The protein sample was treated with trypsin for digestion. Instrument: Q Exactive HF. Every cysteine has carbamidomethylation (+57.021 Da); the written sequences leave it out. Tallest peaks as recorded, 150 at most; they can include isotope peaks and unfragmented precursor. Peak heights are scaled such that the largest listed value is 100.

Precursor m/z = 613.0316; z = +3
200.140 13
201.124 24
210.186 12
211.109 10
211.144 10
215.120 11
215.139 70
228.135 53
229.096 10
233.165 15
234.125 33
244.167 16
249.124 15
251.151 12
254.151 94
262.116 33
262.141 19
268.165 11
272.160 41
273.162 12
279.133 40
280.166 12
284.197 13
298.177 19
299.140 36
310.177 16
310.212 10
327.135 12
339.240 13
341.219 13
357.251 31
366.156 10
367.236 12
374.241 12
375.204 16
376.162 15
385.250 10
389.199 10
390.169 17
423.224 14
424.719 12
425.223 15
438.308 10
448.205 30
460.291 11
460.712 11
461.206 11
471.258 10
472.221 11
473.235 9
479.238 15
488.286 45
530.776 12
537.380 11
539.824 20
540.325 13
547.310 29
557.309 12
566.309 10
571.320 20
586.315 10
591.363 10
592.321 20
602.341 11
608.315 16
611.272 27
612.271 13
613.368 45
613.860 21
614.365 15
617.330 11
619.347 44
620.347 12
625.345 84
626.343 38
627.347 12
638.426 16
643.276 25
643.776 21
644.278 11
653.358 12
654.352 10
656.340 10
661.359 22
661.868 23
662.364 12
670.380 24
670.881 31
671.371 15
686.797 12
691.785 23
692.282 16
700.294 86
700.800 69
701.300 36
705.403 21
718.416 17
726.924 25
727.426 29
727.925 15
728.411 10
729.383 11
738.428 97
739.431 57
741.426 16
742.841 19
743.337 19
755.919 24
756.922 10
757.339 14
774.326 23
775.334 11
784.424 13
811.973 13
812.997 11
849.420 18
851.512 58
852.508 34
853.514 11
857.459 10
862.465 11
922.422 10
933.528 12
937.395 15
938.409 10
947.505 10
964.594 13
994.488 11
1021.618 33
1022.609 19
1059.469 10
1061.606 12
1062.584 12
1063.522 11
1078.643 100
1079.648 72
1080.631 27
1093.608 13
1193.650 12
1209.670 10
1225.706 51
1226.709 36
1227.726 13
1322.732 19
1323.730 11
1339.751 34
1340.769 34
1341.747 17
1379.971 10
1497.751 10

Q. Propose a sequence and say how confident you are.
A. LTGIINFGGLILHNNLK - secure

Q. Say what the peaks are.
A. 215.139 -> b2, 228.135 -> int GGL, 244.167 -> a3, 254.151 -> b3-H2O, 272.160 -> b3, 273.162 -> b3+i, 284.197 -> int GII, 341.219 -> int IIN, 357.251 -> a4, 366.156 -> int HNN, 367.236 -> b4-H2O, 374.241 -> y3, 375.204 -> int INF, 376.162 -> int NFGG, 385.250 -> b4, 471.258 -> y4-NH3, 479.238 -> int LHNN, 488.286 -> y4, 539.824 -> y10(2+), 540.325 -> y10(2+)+i, 608.315 -> y5-NH3, 625.345 -> y5, 626.343 -> y5+i, 627.347 -> y5+2i, 661.868 -> y12-NH3(2+), 662.364 -> y12-NH3(2+)+i, 670.380 -> y12(2+), 670.881 -> y12(2+)+i, 718.416 -> y13-NH3(2+), 726.924 -> y13(2+), 727.426 -> y13(2+)+i, 727.925 -> y13(2+)+2i, 738.428 -> y6, 739.431 -> y6+i, 741.426 -> b7-H2O, 811.973 -> y15(2+), 851.512 -> y7, 852.508 -> y7+i, 853.514 -> y7+2i, 964.594 -> y8, 1021.618 -> y9, 1061.606 -> y10-NH3, 1078.643 -> y10, 1079.648 -> y10+i, 1225.706 -> y11, 1226.709 -> y11+i, 1322.732 -> y12-NH3, 1323.730 -> y12-NH3+i, 1339.751 -> y12

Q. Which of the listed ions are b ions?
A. b2, b3 and b4.

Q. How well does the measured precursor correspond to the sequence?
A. With a calculated m/z of 613.0280, the error comes to +5.9 ppm.

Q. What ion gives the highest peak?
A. The signal at m/z 1078.643 is annotated y10: the last 10 residues (GGLILHNNLK), charge 1+.

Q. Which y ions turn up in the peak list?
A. y3, y4, y5, y6, y7, y8, y9, y10, y11, y12, y13 and y15.